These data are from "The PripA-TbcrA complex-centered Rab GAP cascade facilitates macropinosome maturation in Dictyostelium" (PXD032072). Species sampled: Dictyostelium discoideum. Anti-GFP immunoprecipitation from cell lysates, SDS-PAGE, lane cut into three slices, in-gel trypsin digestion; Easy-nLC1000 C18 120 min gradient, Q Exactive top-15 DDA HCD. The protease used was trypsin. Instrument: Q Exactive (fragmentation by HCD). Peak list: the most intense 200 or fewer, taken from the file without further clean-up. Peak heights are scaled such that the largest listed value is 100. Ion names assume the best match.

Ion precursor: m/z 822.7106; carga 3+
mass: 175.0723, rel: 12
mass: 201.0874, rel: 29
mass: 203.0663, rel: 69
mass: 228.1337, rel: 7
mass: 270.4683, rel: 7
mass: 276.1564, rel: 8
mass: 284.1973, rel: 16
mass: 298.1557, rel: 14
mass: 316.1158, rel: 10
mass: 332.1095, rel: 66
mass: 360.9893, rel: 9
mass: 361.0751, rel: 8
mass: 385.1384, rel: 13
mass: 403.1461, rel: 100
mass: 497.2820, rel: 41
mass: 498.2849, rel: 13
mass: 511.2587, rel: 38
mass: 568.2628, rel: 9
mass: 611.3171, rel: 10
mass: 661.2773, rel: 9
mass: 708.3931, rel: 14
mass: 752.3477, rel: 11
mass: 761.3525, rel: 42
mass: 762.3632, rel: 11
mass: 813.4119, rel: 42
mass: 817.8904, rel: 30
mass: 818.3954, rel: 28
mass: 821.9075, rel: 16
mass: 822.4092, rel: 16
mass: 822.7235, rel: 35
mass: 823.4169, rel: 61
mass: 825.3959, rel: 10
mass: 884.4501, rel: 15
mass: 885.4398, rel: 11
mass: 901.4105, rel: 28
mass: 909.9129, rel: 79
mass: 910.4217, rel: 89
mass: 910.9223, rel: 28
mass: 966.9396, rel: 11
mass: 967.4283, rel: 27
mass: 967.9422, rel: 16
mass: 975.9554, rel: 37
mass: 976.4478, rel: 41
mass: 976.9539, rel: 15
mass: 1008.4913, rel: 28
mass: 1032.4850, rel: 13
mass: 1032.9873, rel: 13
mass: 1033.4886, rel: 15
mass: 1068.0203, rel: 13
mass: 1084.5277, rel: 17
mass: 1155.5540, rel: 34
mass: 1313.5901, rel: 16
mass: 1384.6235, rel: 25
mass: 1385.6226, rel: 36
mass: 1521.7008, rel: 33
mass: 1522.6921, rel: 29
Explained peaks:
276.1564 → y2
568.2628 → y4
825.3959 → y6
1084.5277 → y9
1313.5901 → y11
1384.6235 → y12
1521.7008 → y13
761.3525 → y13++
817.8904 → y14++
975.9554 → y16++
1032.4850 → y17++
1068.0203 → y18++
203.0663 → b2
332.1095 → b3
403.1461 → b4
752.3477 → y13-H2O++
909.9129 → y15-H2O++
966.9396 → y16-H2O++
967.4283 → y16-NH3++
385.1384 → b4-H2O
175.0723 → a2
201.0874 → EA internal
228.1337 → IN internal
316.1158 → DEA internal
818.3954 → y14++ iso1
910.4217 → y15-H2O++ iso1
910.9223 → y15-H2O++ iso2
1032.9873 → y17++ iso1
1033.4886 → y17++ iso2
1385.6226 → y12 iso1
1522.6921 → y13 iso1
Candidates:
1. SDEAINW[+15.9949]LHANDSATKEEYEK (prob. 70%)